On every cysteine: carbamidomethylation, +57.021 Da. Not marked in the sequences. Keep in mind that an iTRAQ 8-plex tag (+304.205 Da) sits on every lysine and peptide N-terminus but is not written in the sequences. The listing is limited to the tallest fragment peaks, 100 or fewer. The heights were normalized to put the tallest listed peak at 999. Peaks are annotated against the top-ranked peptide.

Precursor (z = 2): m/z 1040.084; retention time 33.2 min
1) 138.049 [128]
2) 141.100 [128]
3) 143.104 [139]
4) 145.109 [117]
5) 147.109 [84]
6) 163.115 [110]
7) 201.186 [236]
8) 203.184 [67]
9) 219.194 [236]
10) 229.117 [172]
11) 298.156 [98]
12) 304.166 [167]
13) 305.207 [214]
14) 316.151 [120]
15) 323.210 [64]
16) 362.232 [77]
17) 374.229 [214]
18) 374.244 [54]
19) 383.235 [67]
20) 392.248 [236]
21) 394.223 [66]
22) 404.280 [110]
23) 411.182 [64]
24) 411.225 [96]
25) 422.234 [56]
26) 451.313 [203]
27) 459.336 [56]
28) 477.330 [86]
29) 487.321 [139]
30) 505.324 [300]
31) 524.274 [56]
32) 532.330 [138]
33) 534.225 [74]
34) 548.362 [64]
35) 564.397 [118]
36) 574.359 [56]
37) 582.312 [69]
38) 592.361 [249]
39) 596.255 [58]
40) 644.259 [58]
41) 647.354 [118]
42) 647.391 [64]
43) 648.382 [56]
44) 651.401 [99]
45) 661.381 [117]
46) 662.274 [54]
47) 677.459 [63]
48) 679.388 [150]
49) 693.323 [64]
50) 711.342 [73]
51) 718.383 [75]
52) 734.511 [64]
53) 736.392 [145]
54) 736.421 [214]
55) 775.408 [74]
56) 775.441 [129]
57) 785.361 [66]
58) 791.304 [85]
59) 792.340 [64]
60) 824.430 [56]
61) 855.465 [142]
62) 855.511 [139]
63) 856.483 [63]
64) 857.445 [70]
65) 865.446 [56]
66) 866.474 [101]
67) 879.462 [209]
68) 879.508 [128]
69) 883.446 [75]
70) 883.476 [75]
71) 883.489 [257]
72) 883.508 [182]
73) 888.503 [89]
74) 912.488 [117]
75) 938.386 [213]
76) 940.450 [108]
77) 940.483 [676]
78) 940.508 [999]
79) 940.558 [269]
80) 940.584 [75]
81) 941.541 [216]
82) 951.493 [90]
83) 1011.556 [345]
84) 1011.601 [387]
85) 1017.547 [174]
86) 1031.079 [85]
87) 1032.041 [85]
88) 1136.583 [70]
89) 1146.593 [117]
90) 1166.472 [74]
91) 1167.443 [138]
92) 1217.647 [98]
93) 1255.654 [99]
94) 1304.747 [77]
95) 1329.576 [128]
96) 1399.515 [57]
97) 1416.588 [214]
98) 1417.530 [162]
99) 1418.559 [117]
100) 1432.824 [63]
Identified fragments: 451.313 is y1 +K | 564.397 is y2 +L | 677.459 is y3 +L | 734.511 is y4 +G | 1304.747 is y9 | 1432.824 is y10 +Q | 404.280 is b1 +V | 532.330 is b2 +Q | 647.354 is b3 +D | 775.441 is b4 +Q | 888.503 is b5 +L | 1017.547 is b6 +E | 1146.593 is b7 +E | 1217.647 is b8 +A | 1031.079 is precursor-H2O²⁺ | 305.207 is cleaved tag
Likeliest peptide: VQDQLEEAQGLLK (confidence 90%)
Modifications: only the fixed ones
Elemental formula: C77[13C]14H155N23[15N]2O29
Calculated monoisotopic mass: 2078.1833 Da
Explained intensity: 14%
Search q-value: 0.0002
Protein: Golgin-84 (Ahy_A05g023250, A0A445D2T1)
Location: 248-260
Residues whose order the peaks leave open: none

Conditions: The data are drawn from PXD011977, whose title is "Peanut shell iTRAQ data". The sample analysed here came from Arachis hypogaea. The protein sample was treated with trypsin for digestion. Acquisition instrument: TripleTOF 5600.